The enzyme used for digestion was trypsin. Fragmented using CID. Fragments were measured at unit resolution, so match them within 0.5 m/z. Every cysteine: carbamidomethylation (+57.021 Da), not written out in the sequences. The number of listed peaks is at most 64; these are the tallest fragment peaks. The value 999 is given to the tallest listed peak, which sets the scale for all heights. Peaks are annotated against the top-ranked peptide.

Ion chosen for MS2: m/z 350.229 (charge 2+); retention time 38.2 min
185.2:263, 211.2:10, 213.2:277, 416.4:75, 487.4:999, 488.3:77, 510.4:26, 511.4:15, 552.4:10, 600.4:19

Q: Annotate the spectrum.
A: y4 = 416.4; y5 +A = 487.4; b2 +VI = 213.2; a2 = 185.2; y5 13C = 488.3

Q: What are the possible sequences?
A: VIAAAVR, probability 99%

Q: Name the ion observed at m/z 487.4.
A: m/z 487.4: y5, the last 5 residues (AAAVR), charge 1+.

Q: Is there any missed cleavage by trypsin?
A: Zero.

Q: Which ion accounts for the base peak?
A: The peak at m/z 487.4 is assigned to y5, which represents the last 5 residues (AAAVR), charge 1+.

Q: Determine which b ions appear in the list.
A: b2.